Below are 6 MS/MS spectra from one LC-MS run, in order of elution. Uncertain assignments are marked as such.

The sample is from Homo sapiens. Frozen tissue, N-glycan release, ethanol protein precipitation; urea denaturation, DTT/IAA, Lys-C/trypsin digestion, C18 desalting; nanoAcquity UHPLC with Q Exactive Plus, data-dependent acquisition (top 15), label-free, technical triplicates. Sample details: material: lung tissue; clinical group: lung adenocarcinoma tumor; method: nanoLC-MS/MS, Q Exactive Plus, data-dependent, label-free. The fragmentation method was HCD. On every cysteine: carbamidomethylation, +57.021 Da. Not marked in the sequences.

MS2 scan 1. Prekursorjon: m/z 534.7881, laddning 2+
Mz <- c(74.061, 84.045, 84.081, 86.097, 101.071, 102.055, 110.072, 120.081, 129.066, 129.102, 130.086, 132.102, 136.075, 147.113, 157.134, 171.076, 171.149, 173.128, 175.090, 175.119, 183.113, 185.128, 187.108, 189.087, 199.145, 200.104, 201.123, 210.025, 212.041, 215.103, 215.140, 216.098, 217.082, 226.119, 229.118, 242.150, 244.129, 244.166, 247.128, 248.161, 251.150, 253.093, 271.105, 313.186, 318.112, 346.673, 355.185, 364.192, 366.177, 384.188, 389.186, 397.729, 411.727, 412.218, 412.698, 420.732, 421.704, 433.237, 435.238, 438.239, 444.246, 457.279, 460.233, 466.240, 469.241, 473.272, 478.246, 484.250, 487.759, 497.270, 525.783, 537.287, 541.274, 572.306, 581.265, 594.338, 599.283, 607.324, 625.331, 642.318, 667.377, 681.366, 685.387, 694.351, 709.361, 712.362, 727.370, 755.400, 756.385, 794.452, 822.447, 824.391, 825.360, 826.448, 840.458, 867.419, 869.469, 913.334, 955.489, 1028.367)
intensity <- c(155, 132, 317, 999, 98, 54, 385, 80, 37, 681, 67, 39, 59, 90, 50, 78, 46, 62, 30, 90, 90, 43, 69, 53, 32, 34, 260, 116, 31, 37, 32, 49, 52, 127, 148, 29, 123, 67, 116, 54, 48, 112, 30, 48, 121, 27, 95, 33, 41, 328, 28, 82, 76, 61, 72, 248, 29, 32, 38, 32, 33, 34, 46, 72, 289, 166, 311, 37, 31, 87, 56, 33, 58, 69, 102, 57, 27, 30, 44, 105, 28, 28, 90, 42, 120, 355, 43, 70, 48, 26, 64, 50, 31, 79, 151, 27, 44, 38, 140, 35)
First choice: LDKSQIHDI
Match probability: 0.99
Also possible: none
Modifications: none | Molecular formula: C46H77N13O16
Ion assignments:
* 84.05 = Q-NH3 immonium
* 84.08 = K-NH3 immonium
* 86.10 = L/I immonium
* 101.07 = Q immonium
* 110.07 = H immonium
* 132.10 = y1
* 201.12 = a2
* 216.10 = int SQ
* 229.12 = b2
* 242.15 = int QI
* 244.13 = int DK
* 247.13 = y2
* 251.15 = int IH
* 253.09 = int HD
* 366.18 = y3-H2O
* 384.19 = y3
* 411.73 = b7++
* 412.22 = y7-NH3++
* 420.73 = y7++
* 444.25 = b4
* 457.28 = int KSQI
* 460.23 = b8-H2O++
* 466.24 = int SQIH
* 469.24 = b8++
* 478.25 = y8++
* 497.27 = y4
* 525.78 = prec-H2O++
* 572.31 = b5
* 607.32 = y5-H2O
* 625.33 = y5
* 667.38 = b6-H2O
* 685.39 = b6
* 694.35 = y6-H2O
* 712.36 = y6
* 794.45 = a7
* 822.45 = b7
* 840.46 = y7
* 955.49 = y8

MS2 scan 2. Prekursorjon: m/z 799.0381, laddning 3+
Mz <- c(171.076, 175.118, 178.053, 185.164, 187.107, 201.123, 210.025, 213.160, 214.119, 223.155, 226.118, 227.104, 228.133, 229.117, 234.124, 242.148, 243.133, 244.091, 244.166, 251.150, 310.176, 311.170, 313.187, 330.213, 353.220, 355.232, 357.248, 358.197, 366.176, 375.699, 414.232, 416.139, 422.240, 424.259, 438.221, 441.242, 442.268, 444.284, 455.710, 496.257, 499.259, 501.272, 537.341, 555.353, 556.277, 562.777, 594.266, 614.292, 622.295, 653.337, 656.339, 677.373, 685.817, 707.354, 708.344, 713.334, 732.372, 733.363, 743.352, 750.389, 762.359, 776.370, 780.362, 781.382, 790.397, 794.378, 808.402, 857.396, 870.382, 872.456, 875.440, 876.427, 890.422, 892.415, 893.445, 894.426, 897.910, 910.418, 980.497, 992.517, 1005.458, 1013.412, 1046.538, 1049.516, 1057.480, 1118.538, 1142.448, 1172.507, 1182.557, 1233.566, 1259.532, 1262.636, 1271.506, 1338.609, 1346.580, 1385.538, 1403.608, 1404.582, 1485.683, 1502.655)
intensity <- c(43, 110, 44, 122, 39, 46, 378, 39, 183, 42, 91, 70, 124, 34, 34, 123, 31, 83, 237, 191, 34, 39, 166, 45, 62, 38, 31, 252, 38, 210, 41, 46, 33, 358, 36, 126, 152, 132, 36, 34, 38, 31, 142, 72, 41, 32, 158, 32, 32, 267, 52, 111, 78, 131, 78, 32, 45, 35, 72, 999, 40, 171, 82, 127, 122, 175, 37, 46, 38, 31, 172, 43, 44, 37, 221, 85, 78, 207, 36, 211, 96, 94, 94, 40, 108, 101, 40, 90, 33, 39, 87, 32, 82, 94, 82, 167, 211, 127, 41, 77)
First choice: LHN[+0.9840]NNISVVGSSDFCPPGHNTK
Match probability: 0.80
Also possible: LHNNN[+0.9840]ISVVGSSDFCPPGHNTK, 0.10; LHNN[+0.9840]NISVVGSSDFCPPGHNTK, 0.05
These differ only in where the modification sits.
Ion assignments, assuming the first:
* 187.11 = int SV
* 201.12 = int IS
* 223.16 = a2
* 228.13 = int NI
* 251.15 = b2
* 366.18 = b3
* 375.70 = y7++
* 414.23 = int NISV
* 438.22 = b8-H2O++
* 455.71 = y8++
* 499.26 = y4
* 556.28 = y5
* 594.27 = b5
* 653.34 = y6
* 707.35 = b6
* 732.37 = y7-H2O
* 733.36 = y7-NH3
* 743.35 = b14++
* 750.39 = y7
* 776.37 = b7-H2O
* 794.38 = b7
* 875.44 = b8-H2O
* 876.43 = b8-NH3
* 892.42 = y8-H2O
* 893.45 = b8
* 910.42 = y8
* 992.52 = b9
* 1057.48 = y9
* 1118.54 = b11-H2O
* 1172.51 = y10
* 1259.53 = y11
* 1338.61 = b13
* 1346.58 = y12
* 1403.61 = y13
* 1485.68 = b14
* 1502.66 = y14

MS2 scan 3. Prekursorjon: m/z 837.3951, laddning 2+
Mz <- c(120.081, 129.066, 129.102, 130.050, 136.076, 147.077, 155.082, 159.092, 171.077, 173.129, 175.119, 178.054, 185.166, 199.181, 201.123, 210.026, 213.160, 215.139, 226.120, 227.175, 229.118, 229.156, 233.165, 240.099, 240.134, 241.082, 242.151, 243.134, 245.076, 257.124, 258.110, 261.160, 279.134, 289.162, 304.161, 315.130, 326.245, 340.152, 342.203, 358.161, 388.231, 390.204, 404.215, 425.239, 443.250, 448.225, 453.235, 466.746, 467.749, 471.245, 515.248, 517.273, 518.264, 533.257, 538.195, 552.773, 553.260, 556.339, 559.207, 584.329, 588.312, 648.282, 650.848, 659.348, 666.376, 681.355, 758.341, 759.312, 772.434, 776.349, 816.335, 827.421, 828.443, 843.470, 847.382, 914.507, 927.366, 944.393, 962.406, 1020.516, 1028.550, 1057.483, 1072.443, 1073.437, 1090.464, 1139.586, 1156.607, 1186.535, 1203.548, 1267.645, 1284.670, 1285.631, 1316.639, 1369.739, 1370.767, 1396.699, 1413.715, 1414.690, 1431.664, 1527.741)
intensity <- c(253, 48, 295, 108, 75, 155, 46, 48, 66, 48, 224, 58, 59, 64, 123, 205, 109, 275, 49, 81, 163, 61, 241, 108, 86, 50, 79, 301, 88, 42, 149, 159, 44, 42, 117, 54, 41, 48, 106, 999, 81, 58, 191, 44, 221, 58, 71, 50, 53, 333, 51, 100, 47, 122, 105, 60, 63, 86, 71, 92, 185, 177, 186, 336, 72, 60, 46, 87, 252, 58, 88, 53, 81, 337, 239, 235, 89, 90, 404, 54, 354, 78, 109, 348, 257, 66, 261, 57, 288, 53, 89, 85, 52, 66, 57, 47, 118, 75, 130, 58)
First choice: LEDLLQDAQDEKEQ
Match probability: 0.99
Also possible: none
Modifications: none | Molecular formula: C69H112N18O30
Ion assignments:
* 129.07 = y1-H2O
* 130.05 = y1-NH3
* 147.08 = y1
* 199.18 = int LL-CO
* 201.12 = int DL-CO
* 215.14 = a2
* 227.18 = int LL
* 229.12 = int DL
* 242.15 = int LQ
* 243.13 = b2
* 245.08 = int ED
* 258.11 = y2-H2O
* 315.13 = int QDA
* 340.15 = b3-H2O
* 342.20 = int DLL
* 358.16 = b3
* 404.22 = y3
* 443.25 = a4
* 453.24 = b4-H2O
* 471.25 = b4
* 515.25 = y4-H2O
* 533.26 = y4
* 556.34 = a5
* 584.33 = b5
* 648.28 = y5
* 759.31 = y6-NH3
* 776.35 = y6
* 827.42 = b7
* 847.38 = y7
* 944.39 = y8-H2O
* 962.41 = y8
* 1073.44 = y9-NH3
* 1090.46 = y9
* 1186.54 = y10-NH3
* 1203.55 = y10
* 1316.64 = y11
* 1431.66 = y12

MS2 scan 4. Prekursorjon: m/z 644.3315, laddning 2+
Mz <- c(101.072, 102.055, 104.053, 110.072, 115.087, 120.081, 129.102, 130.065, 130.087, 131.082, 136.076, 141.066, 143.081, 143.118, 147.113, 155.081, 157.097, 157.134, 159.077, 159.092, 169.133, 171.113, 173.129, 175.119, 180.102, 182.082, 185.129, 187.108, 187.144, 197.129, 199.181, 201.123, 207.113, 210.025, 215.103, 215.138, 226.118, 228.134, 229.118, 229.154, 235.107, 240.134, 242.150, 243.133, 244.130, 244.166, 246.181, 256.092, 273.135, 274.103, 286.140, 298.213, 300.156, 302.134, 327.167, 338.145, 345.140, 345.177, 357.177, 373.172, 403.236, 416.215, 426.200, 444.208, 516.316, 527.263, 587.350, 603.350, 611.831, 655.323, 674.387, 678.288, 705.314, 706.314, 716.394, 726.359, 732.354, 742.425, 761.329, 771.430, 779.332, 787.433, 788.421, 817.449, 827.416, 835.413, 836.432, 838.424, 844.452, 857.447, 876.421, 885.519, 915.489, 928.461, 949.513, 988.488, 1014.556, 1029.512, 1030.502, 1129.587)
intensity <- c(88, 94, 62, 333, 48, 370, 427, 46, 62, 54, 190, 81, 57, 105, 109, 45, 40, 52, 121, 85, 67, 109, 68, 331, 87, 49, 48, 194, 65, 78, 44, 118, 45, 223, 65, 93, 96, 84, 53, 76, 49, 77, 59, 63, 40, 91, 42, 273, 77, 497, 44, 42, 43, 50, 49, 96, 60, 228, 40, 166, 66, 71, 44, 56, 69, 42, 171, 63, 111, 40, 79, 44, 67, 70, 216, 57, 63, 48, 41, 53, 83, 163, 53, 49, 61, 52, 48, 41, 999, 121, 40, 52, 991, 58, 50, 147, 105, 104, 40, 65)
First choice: ASDVAGAEALLDR
Match probability: 0.99
Also possible: none
Modifications: none | Molecular formula: C53H90N16O21
Ion assignments:
* 102.06 = E immonium
* 131.08 = a2
* 141.07 = b2-H2O
* 159.08 = b2
* 175.12 = y1
* 228.13 = int VAG
* 256.09 = b3-H2O
* 274.10 = b3
* 286.14 = int DVA
* 298.21 = int ALL
* 302.13 = int SDV
* 345.18 = a4
* 373.17 = b4
* 416.22 = a5
* 426.20 = b5-H2O
* 444.21 = b5
* 516.32 = y4
* 587.35 = y5
* 716.39 = y6
* 787.43 = y7
* 844.45 = y8
* 915.49 = y9
* 1014.56 = y10
* 1129.59 = y11

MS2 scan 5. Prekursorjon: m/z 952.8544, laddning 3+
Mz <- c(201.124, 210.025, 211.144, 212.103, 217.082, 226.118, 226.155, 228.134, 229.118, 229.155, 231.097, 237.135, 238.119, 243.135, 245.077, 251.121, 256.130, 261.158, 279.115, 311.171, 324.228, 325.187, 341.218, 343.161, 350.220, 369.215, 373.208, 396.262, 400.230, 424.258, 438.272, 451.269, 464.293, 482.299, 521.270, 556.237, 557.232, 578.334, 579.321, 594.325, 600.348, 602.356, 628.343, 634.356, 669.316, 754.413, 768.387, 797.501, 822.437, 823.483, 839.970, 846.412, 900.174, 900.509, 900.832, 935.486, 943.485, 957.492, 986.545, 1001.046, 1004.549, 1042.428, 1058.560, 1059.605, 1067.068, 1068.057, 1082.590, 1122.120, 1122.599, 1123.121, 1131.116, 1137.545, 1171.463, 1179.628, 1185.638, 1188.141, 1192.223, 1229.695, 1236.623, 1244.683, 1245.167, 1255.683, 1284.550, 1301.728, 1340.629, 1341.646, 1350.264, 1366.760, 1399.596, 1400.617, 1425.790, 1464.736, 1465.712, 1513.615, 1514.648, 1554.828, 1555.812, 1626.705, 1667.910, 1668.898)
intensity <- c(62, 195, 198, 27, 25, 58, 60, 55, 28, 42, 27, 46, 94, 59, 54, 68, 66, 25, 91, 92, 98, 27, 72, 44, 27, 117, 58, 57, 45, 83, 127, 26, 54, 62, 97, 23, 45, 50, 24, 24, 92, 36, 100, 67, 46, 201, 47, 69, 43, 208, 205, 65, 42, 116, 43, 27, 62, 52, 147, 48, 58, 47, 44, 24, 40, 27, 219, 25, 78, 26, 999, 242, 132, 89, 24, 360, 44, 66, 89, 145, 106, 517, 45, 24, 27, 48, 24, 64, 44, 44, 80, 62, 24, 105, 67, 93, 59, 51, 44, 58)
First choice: GTPIINPPQSAILGMHGIFDRPVAIGGK
Match probability: 0.90
Also possible: none
Modifications: none | Molecular formula: C129H210N36O35S
Ion assignments:
* 228.13 = a3
* 238.12 = b3-H2O
* 256.13 = b3
* 261.16 = y3
* 324.23 = int PII
* 325.19 = int INP
* 341.22 = a4
* 369.22 = b4
* 438.27 = int PIIN
* 464.29 = b5-H2O
* 482.30 = b5
* 578.33 = b6-H2O
* 579.32 = b6-NH3
* 594.33 = int PPQSAI
* 797.50 = y8
* 900.17 = y26+++
* 900.51 = y26+++ iso1
* 1058.56 = b11-H2O
* 1059.61 = y10
* 1082.59 = y21++
* 1122.12 = y22-H2O++
* 1122.60 = y22-NH3++
* 1131.12 = y22++
* 1179.63 = y23-NH3++
* 1188.14 = y23++
* 1229.70 = y12
* 1244.68 = y24++
* 1366.76 = y13
* 1554.83 = y15
* 1667.91 = y16

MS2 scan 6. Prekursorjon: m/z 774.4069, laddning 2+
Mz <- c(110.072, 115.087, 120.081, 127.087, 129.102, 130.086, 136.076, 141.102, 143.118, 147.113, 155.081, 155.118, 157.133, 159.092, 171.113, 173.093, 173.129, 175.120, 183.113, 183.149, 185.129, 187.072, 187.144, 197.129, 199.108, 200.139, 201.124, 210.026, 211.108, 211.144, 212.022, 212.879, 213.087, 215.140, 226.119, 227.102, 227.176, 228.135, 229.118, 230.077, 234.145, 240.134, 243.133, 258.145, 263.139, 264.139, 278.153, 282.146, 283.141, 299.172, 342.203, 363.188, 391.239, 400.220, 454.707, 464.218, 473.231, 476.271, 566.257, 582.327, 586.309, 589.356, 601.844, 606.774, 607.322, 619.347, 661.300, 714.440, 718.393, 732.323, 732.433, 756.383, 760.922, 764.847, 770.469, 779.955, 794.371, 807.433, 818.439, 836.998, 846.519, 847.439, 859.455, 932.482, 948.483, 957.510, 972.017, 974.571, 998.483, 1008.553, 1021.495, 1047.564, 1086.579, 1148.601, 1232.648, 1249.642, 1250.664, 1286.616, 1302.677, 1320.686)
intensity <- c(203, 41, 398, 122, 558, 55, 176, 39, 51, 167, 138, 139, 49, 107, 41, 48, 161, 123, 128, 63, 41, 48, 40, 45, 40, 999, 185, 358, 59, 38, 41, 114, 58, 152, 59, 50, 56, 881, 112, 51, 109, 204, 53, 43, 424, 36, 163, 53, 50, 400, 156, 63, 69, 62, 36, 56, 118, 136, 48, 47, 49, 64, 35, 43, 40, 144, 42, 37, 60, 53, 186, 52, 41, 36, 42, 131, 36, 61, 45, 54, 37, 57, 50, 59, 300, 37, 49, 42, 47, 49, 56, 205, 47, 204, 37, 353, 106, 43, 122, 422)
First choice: NLATTVTEEILEKS
Match probability: 0.90
Also possible: none
Modifications: none | Molecular formula: C66H114N16O26
Ion assignments:
* 200.14 = a2
* 211.11 = b2-NH3
* 228.14 = b2
* 234.15 = y2
* 282.15 = b3-NH3
* 299.17 = b3
* 363.19 = y3
* 400.22 = b4
* 476.27 = y4
* 582.33 = b6-H2O
* 589.36 = y5
* 718.39 = y6
* 847.44 = y7
* 948.48 = y8
* 1047.56 = y9
* 1148.60 = y10
* 1249.64 = y11
* 1302.68 = y12-H2O
* 1320.69 = y12